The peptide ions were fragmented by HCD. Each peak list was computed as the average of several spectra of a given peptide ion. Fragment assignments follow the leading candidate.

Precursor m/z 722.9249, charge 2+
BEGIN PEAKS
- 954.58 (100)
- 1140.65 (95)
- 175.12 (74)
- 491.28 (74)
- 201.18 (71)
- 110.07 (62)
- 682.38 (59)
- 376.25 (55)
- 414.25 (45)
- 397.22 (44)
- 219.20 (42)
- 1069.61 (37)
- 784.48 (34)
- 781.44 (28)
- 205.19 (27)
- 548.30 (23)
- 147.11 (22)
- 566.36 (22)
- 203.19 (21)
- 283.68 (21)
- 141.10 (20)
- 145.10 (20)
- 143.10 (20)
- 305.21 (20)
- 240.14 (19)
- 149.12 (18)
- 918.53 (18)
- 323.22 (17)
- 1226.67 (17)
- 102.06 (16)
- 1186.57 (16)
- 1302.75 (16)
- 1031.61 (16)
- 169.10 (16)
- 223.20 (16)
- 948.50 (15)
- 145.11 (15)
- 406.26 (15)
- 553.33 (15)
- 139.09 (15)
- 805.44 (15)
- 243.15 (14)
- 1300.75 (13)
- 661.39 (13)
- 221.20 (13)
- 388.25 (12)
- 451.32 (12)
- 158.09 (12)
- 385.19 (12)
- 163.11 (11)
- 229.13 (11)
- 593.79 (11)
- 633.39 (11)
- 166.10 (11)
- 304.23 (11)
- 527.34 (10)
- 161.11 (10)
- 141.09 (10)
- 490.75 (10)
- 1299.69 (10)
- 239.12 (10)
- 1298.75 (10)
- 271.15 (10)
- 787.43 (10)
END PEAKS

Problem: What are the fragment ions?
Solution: 175.12 y1 +R, 414.25 y4 +PAA, 527.34 y5 +L, 784.48 y8 +GSL, 954.58 y10 +GI, 1069.61 y11 +D, 376.25 b1 +[iTRAQ8plex]-A, 491.28 b2 +D, 548.30 b3 +G, 661.39 b4 +I, 805.44 b6 +GS, 918.53 b7 +L, 1031.61 b8 +L, 158.09 y1-NH3, 229.13 y2-NH3, 397.22 y4-NH3, 787.43 b6-H2O, 633.39 a4, 240.14 internal PAA, 305.21 tag ion

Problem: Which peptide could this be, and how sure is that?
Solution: [iTRAQ8plex]-ADGIGSLLPAAR
Conf.: confident, 99%

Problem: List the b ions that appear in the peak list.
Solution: b1, b2, b3, b4, b6, b7 and b8.

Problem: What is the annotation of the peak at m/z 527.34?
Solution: The ion y5 gives the peak at m/z 527.34; it corresponds to the last 5 residues (LPAAR), charge 1+.

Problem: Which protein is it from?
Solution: Xaa-Pro dipeptidase (pepQ, P21165), residues 112 to 123.

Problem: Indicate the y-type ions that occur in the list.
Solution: y1, y4, y5, y8, y10 and y11.